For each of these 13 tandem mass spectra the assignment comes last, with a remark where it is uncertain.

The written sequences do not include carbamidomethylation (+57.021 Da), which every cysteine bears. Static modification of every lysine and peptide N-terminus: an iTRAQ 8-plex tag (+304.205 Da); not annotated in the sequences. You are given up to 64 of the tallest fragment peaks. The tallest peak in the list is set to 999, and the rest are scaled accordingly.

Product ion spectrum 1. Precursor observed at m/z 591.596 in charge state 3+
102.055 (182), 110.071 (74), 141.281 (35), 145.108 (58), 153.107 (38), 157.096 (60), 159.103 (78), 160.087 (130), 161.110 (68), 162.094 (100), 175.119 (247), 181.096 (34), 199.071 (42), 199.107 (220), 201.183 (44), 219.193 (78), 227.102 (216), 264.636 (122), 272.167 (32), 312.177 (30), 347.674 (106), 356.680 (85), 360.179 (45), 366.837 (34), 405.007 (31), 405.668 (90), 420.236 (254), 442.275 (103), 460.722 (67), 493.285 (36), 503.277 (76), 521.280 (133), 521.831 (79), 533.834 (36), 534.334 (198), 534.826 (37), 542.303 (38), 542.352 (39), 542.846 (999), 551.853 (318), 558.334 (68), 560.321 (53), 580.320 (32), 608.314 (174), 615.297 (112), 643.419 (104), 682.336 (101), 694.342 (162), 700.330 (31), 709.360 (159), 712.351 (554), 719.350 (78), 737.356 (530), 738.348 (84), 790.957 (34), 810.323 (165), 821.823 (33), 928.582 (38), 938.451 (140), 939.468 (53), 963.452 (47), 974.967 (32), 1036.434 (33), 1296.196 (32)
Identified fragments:
ion	m/z
immonium E	102.055
immonium H	110.071
y1	175.119
y4-H3PO4^2+	264.636
y2	312.177
y6-H3PO4^2+	356.680
y6^2+	405.668
b1	420.236
a2	493.285
b2-H2O	503.277
b2	521.280
a3	580.320
b3	608.314
y5-H3PO4	615.297
a4	709.360
y6-H3PO4	712.351
b4-H2O	719.350
b4	737.356
b4 13C	738.348
y6	810.323
y8-H3PO4	938.451
y8-H3PO4 13C	939.468
b6	963.452
y8	1036.434
Peptide: DTSEPEPSS(ph)FHR
Confidence in the match: 80%
Other contenders: DTSEPEPS(ph)SFHR - 15%
The peaks do not settle the modification site.

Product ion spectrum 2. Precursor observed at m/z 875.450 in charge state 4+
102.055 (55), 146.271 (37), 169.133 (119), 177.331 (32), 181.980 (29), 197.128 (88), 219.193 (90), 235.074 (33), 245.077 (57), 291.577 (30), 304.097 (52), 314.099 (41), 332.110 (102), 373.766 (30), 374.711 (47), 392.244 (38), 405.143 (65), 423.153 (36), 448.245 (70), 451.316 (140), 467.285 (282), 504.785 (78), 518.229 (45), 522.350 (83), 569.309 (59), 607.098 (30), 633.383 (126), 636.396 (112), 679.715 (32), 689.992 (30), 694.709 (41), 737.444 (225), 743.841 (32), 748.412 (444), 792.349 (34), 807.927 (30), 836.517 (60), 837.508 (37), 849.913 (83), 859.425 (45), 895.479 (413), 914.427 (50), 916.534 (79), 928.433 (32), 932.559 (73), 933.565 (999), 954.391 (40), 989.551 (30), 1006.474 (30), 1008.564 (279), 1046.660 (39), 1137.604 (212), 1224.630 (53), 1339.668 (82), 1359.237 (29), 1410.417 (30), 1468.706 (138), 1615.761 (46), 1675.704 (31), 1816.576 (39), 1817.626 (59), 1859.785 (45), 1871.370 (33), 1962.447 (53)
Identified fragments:
ion	m/z
immonium E	102.055
int. PV-CO	169.133
int. PV	197.128
int. SM(ox)	235.074
int. DE	245.077
int. ESD-H2O	314.099
int. ESD	332.110
b1	392.244
int. TSM(ox)S	423.153
y1	451.316
y6^2+	467.285
y2	522.350
b4	633.383
y3	636.396
y4	737.444
b5	748.412
y5	836.517
y5 13C	837.508
b6	895.479
y6-NH3	916.534
y6	933.565
b7	1008.564
b8	1137.604
b9	1224.630
b10	1339.668
b11	1468.706
b12	1615.761
Peptide: SAGIDFIESDEFTELATSM(ox)SIPVTNAK as its M+1 isotope
Confidence in the match: 99%
Other contenders: none
Explained intensity: 73%

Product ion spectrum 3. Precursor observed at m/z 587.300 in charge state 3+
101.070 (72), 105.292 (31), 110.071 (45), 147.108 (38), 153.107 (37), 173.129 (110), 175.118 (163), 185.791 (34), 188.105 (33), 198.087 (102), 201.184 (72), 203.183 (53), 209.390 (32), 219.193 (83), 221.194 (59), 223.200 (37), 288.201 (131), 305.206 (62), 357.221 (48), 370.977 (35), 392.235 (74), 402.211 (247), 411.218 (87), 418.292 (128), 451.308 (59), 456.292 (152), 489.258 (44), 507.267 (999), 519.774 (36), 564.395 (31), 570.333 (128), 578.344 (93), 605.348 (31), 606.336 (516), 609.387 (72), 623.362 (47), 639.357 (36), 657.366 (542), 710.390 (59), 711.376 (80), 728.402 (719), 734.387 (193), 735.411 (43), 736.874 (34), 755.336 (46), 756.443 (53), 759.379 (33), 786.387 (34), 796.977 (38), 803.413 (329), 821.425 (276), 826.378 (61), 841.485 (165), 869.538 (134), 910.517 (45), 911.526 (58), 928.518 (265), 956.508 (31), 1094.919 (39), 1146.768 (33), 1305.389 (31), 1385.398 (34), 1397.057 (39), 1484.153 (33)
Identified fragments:
ion	m/z
immonium Q	101.070
y1	175.118
y2	288.201
intact tag	305.206
y3-H3PO4	357.221
y4-H3PO4	456.292
b2-H2O	489.258
b2	507.267
y5-H3PO4	570.333
a3	578.344
b3	606.336
y6-H3PO4	657.366
y7-H3PO4	728.402
b4	734.387
y6	755.336
b5-H2O	803.413
b5	821.425
y7	826.378
y8-H3PO4	841.485
y9-H3PO4	928.518
Peptide: SDVQSLASNVS(ph)LR
Confidence in the match: 99%
Other contenders: none
Explained intensity: 67%

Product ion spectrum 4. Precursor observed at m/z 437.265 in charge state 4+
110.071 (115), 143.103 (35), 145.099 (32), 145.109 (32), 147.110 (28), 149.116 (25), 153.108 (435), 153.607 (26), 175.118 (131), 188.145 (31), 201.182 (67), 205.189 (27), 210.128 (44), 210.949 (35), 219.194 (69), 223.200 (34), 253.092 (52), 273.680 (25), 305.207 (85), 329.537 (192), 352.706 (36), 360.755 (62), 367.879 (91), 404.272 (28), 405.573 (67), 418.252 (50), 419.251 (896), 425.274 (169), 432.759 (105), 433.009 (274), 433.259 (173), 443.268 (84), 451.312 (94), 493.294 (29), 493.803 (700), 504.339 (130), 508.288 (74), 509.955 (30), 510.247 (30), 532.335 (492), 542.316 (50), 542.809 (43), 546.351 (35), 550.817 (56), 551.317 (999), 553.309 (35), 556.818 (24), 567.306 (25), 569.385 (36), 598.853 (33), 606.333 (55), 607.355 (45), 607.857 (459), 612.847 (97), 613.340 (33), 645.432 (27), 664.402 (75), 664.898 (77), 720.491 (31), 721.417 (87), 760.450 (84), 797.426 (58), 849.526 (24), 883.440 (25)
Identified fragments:
ion	m/z
immonium H	110.071
y1	175.118
int. DH	253.092
intact tag	305.207
y5^3+	329.537
y3^2+	360.755
y6^3+	367.879
y7^3+	405.573
b1	419.251
y4^2+	425.274
precursor-H2O^4+	432.759
precursor-NH3^4+	433.009
precursor-NH3^4+ 13C	433.259
y8^3+	443.268
y5^2+	493.803
a2	504.339
b2	532.335
y6-H2O^2+	542.316
y6-NH3^2+	542.809
y6^2+	551.317
y7-H2O^2+	598.853
y7^2+	607.857
b3	645.432
y8^2+	664.402
y8^2+ 13C	664.898
y3	720.491
b7-NH3^2+	721.417
b4	760.450
y4	849.526
Peptide: NLLDHEKLR
Confidence in the match: 99%
Other contenders: none
Explained intensity: 76%

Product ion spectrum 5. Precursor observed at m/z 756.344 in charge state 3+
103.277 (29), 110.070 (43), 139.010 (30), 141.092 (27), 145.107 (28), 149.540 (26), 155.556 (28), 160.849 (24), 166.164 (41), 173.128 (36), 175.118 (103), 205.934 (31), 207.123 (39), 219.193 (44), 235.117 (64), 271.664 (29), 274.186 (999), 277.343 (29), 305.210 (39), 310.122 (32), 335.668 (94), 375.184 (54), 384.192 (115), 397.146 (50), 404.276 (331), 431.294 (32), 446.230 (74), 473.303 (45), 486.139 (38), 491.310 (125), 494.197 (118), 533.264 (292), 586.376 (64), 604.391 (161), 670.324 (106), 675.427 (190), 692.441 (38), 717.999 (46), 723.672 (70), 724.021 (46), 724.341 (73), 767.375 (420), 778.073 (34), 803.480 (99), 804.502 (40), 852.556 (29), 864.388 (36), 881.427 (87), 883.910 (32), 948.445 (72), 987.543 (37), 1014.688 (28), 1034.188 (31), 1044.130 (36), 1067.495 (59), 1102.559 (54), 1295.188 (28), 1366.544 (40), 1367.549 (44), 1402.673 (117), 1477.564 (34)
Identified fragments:
ion	m/z
immonium H	110.070
y1	175.118
int. PH-CO	207.123
int. PH	235.117
y2	274.186
intact tag	305.210
y6^2+	335.668
y7-H2O^2+	375.184
y7^2+	384.192
int. HSGD	397.146
b1	404.276
y4	446.230
b2-H2O	473.303
b2	491.310
int. PHSGD	494.197
y5	533.264
b3-H2O	586.376
b3	604.391
y6	670.324
b4	675.427
precursor-H3PO4^3+	723.672
y7	767.375
b5	803.480
y8-NH3	864.388
y8	881.427
b16-H3PO4^2+	948.445
b7-H3PO4	987.543
y10	1067.495
b8-H3PO4	1102.559
y13-H3PO4	1366.544
y13-H3PO4 13C	1367.549
b11-H3PO4	1402.673
Peptide: VSLAQDS(ph)DGENPHSGDVR
Confidence in the match: 99%
Other contenders: none
Explained intensity: 81%

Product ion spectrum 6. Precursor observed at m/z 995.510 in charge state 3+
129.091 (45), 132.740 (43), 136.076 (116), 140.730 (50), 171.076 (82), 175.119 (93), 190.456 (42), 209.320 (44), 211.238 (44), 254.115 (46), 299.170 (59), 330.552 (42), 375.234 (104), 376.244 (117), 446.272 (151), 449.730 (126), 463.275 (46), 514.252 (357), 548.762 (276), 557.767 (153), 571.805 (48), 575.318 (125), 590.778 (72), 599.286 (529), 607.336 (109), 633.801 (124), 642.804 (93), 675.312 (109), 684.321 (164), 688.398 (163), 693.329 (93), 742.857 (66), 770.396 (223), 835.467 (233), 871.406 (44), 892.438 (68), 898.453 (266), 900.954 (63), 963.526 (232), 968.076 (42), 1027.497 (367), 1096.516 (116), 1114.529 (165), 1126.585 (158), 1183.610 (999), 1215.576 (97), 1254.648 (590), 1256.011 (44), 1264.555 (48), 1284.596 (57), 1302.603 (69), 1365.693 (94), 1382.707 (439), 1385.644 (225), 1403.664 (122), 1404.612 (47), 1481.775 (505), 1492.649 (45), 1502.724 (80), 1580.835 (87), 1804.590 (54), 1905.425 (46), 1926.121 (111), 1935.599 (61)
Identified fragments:
ion	m/z
immonium Y	136.076
y1	175.119
int. VQA	299.170
y3	375.234
b1	376.244
y4	446.272
b2	463.275
y5	575.318
b4	607.336
y6	688.398
b5	770.396
y7	835.467
b6	898.453
y8	963.526
b7	1027.497
b8-H2O	1096.516
b8	1114.529
y9	1126.585
y10	1183.610
b9	1215.576
y11	1254.648
b10-H2O	1284.596
b10	1302.603
y12-NH3	1365.693
y12	1382.707
b11-H2O	1385.644
b11	1403.664
y13	1481.775
b12	1502.724
y14	1580.835
Peptide: ASGSYQESTSTVVQAGYQFLEASLR as its M+1 isotope
Confidence in the match: 99%
Other contenders: none
Explained intensity: 65%

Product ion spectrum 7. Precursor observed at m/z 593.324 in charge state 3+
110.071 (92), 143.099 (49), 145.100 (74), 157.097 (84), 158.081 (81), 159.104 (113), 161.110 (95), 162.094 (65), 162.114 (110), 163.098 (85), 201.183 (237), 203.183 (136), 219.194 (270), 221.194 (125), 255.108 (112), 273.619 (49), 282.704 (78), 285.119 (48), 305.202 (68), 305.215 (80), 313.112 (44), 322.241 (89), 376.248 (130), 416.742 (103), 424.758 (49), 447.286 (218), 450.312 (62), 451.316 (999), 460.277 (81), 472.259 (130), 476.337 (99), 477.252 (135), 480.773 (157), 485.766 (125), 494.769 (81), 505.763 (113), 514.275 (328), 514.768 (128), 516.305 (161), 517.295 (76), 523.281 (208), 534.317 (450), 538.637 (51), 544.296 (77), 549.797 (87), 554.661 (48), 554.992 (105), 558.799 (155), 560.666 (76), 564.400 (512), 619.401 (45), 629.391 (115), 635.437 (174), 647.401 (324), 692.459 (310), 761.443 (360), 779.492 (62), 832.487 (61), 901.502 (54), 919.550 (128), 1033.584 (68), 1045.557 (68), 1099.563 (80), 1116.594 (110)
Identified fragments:
ion	m/z
y2^2+	282.704
intact tag	305.215
b1	376.248
y6-H3PO4^2+	424.758
b2	447.286
y1	451.316
y7-H3PO4^2+	460.277
b3-H2O	516.305
y8-H3PO4^2+	517.295
b3	534.317
precursor-H3PO4^3+	560.666
y2	564.400
a4	619.401
b4-H2O	629.391
y3	635.437
b4	647.401
y4	692.459
b5	761.443
y5	779.492
b6	832.487
b7-H3PO4	901.502
y7-H3PO4	919.550
y8-H3PO4	1033.584
b9-H3PO4	1045.557
b10-H3PO4	1116.594
Peptide: AASINAS(ph)SGAIK
Confidence in the match: 95%
Other contenders: none
Explained intensity: 53%

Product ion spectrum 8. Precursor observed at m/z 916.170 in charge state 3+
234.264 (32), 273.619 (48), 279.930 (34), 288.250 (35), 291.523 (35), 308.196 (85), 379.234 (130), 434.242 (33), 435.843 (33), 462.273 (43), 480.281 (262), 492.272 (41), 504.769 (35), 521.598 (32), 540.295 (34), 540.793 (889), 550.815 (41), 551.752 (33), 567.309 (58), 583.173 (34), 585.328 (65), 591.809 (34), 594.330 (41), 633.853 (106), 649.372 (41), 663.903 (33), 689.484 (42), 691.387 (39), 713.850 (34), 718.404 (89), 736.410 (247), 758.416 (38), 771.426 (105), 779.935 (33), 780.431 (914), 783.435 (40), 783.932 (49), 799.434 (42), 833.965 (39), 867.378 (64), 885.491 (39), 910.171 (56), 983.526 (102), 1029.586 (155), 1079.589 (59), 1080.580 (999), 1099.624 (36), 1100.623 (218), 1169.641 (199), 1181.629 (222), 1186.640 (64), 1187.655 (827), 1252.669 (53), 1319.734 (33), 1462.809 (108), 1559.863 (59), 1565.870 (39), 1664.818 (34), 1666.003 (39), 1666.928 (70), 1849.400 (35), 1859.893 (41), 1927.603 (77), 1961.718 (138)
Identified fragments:
ion	m/z
int. PPL	308.196
int. PPLA	379.234
int. PPLAT	480.281
y7^2+	492.272
y8^2+	540.793
b4	649.372
b5-H2O	718.404
b5	736.410
y13-H2O^2+	771.426
y13^2+	780.431
y5	799.434
precursor-H2O^3+	910.171
y7	983.526
b8	1029.586
y8	1080.580
b9	1100.623
b10-H2O	1169.641
y9	1181.629
b10	1187.655
y10	1252.669
y12	1462.809
y13	1559.863
b14	1565.870
b15	1666.928
Peptide: SVASSPPVASPPLATPPSSSSSK
Confidence in the match: 99%
Other contenders: none
Explained intensity: 77%

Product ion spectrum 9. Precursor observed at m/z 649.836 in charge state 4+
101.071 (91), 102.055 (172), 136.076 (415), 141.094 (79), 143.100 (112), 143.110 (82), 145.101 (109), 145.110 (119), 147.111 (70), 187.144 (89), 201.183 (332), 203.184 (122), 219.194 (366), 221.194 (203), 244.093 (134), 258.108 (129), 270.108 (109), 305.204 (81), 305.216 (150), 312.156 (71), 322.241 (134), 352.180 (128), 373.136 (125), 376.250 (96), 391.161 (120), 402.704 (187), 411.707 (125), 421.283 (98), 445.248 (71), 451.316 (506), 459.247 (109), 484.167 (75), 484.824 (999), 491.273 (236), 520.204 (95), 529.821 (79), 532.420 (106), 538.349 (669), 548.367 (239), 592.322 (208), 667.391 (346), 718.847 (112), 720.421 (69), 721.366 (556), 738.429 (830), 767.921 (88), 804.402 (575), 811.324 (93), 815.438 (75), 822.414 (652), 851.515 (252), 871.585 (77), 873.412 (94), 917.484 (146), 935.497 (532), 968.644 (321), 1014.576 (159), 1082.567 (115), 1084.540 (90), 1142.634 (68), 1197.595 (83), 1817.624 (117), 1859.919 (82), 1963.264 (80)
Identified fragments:
ion	m/z
immonium Q	101.071
immonium E	102.055
immonium Y	136.076
int. DQ	244.093
int. QE	258.108
intact tag	305.216
int. DQE	373.136
b1	376.250
int. FDQ	391.161
y1	451.316
b2	491.273
int. FDQE	520.204
y2	538.349
b3	592.322
y3	667.391
y4-H2O	720.421
b4	721.366
y4	738.429
b5-H2O	804.402
b5	822.414
y5	851.515
b6-H2O	917.484
b6	935.497
y6	1014.576
b7	1082.567
y7	1142.634
b8	1197.595
Peptide: ADTETIFDQEQYIAESK
Confidence in the match: 99%
Other contenders: none
Explained intensity: 58%

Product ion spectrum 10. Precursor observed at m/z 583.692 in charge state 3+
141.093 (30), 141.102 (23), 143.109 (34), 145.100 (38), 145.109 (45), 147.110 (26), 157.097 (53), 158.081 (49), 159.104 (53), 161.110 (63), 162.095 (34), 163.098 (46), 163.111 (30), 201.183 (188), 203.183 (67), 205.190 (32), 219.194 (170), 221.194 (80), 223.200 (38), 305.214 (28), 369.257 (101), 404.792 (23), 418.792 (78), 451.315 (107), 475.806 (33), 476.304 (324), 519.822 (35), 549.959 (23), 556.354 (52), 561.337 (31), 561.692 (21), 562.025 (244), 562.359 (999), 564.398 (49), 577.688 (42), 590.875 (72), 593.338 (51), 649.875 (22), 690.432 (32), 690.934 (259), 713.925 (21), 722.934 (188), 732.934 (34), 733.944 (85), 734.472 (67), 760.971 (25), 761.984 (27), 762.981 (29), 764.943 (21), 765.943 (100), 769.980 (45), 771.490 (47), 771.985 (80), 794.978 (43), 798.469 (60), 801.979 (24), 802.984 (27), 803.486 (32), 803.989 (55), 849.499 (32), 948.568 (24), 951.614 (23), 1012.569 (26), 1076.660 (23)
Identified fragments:
ion	m/z
intact tag	305.214
b1^2+	369.257
b2^2+	418.792
y1	451.315
b3^2+	476.304
b4^2+	519.822
precursor-CH4SO^3+	562.359
y2	564.398
precursor-H2O^3+	577.688
b5^2+	593.338
b6^2+	649.875
y4-CH4SO	734.472
y4	798.469
y5-CH4SO	849.499
y6-CH4SO	948.568
b3	951.614
y6	1012.569
Peptide: KVDSM(ox)IK
Confidence in the match: 99%
Other contenders: none
Explained intensity: 43%

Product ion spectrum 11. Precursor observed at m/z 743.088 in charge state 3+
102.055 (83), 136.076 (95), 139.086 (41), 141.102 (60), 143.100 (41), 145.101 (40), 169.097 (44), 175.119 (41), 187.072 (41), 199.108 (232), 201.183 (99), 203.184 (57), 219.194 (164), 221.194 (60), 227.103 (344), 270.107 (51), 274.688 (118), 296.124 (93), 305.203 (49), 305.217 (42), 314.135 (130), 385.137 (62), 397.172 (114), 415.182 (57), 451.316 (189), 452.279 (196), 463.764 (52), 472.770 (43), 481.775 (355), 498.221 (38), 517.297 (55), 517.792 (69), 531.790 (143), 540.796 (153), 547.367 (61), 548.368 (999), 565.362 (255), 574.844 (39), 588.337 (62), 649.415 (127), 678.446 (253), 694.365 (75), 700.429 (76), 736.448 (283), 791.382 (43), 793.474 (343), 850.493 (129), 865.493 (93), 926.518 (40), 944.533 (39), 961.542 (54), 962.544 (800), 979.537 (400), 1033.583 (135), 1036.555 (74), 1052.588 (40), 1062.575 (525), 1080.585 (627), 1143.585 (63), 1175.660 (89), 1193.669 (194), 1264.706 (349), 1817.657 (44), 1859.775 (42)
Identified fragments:
ion	m/z
immonium E	102.055
int. AP-CO	141.102
int. AP	169.097
int. GE	187.072
int. TP	199.108
int. PE	227.103
y2^2+	274.688
int. PES-H2O	296.124
intact tag	305.217
int. PES	314.135
int. LDGE	415.182
y1	451.316
b1	452.279
y6-H2O^2+	472.770
y6^2+	481.775
y7^2+	517.297
y7^2+ 13C	517.792
y2	548.368
b2	565.362
y3	649.415
b3	678.446
y4	736.448
b4	793.474
b5	850.493
y5	865.493
y6-H2O	944.533
y6	962.544
b6	979.537
y7	1033.583
a7	1052.588
b7-H2O	1062.575
b7	1080.585
b8-H2O	1175.660
b8	1193.669
b9	1264.706
Peptide: FLLDGETIAPESTPK as its M+1 isotope
Confidence in the match: 99%
Other contenders: none
Explained intensity: 80%

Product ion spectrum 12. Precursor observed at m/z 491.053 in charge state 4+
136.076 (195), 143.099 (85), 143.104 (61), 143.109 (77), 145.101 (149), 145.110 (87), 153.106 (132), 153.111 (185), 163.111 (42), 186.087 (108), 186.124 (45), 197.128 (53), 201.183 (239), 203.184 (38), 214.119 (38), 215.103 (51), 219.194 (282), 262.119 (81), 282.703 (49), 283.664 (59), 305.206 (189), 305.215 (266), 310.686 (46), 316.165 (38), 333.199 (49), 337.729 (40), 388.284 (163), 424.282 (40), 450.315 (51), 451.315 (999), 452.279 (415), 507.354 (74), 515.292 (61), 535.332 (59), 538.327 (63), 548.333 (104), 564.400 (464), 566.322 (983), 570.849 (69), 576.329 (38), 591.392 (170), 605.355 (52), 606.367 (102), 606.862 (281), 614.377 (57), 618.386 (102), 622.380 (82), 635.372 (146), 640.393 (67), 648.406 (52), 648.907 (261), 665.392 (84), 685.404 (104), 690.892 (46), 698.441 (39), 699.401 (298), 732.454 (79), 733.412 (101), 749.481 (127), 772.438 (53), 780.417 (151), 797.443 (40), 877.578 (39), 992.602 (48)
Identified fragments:
ion	m/z
int. GQ	186.087
int. NV-CO	186.124
int. NV	214.119
int. VD	215.103
y2^2+	282.703
intact tag	305.215
a1	424.282
y1	451.315
b1	452.279
a2	538.327
int. DK	548.333
y2	564.400
b2	566.322
y5^2+	591.392
int. DKG	605.355
b5^2+	606.862
int. KGQ	618.386
b6^2+	635.372
y6-NH3^2+	640.393
y6^2+	648.907
b3	665.392
b7-NH3^2+	690.892
y7^2+	698.441
b7^2+	699.401
y4-NH3	732.454
int. DKGQ	733.412
y4	749.481
b4	780.417
Peptide: FNVDKGQIK
Confidence in the match: 99%
Other contenders: none
Explained intensity: 64%

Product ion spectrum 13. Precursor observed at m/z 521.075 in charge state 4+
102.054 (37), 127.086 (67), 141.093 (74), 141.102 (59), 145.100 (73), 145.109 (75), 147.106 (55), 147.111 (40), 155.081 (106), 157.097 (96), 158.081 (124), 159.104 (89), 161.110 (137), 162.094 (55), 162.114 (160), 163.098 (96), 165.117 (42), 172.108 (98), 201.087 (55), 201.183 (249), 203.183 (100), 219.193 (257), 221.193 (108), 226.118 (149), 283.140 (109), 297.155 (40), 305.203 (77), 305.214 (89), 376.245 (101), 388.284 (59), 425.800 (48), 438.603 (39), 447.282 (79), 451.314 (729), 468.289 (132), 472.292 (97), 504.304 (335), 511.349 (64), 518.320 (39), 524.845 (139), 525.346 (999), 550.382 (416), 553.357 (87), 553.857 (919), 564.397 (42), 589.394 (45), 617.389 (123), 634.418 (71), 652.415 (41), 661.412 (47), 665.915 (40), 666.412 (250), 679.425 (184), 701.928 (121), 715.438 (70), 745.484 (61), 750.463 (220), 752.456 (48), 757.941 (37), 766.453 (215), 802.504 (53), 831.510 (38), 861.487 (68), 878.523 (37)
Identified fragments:
ion	m/z
immonium E	102.054
int. GP-CO	127.086
int. GP	155.081
int. AE	201.087
int. PQ	226.118
int. GPQ	283.140
int. PQA	297.155
intact tag	305.214
b1	376.245
b2	447.282
y1	451.314
b3	504.304
b5^2+	525.346
y2	550.382
b6^2+	553.857
a4	589.394
b4	617.389
y3-H2O	661.412
b8^2+	666.412
y3	679.425
b9^2+	701.928
int. KGPQ	715.438
y4	750.463
b10-NH3^2+	757.941
b10^2+	766.453
y5-NH3	861.487
y5	878.523
Peptide: AAGLKGPQAEVK
Confidence in the match: 99%
Other contenders: none
Explained intensity: 64%

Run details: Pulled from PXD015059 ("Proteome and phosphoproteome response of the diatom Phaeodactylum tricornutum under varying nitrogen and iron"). Sample organism: Phaeodactylum tricornutum. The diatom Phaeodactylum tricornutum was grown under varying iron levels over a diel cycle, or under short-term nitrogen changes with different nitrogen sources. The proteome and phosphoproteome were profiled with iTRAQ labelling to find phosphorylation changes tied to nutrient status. The mass spectrometer was LTQ Orbitrap Velos.